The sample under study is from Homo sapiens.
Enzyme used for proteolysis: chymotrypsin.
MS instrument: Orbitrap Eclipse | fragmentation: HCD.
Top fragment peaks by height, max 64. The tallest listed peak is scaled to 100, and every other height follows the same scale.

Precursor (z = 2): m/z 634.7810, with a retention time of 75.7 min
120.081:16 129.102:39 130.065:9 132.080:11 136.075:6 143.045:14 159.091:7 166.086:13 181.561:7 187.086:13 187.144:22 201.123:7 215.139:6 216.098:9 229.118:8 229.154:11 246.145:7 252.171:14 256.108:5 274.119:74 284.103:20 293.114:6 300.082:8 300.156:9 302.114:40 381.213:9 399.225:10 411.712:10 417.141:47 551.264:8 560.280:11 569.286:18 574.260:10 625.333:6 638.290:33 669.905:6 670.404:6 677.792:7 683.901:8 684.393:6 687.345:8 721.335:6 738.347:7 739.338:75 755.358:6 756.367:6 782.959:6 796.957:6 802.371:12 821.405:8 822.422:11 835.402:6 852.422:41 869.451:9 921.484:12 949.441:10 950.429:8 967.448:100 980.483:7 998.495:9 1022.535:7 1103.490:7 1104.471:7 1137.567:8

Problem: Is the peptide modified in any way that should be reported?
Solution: None.

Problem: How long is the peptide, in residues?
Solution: The peptide is 10 residues long.

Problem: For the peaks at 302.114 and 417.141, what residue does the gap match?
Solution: The spacing comes out at 115.027. That corresponds to aspartate (D), residue mass 115.027.

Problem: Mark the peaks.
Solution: 166.086 -> y1 +F; 551.264 -> y4 +RND; 638.290 -> y5 +S; 739.338 -> y6 +T; 852.422 -> y7 +L; 967.448 -> y8 +D; 302.114 -> b2 +DW; 417.141 -> b3 +D; 835.402 -> y7-17; 949.441 -> y8-18; 950.429 -> y8-17; 284.103 -> b2-18; 274.119 -> a2; 187.144 -> internal LT-28; 201.123 -> internal DL-28; 215.139 -> internal LT; 229.118 -> internal DL; 120.081 -> Imm-F; 159.091 -> Imm-W

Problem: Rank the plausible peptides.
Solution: DWDLTSRNDF
Match probability: 99%

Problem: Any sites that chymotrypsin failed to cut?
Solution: Yes; the enzyme missed 2, after W2 and L4.

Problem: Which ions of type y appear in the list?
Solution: y1, y4, y5, y6, y7 and y8.

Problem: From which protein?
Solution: Protein kinase C beta type (PRKCB, P05771), residues 246 to 255.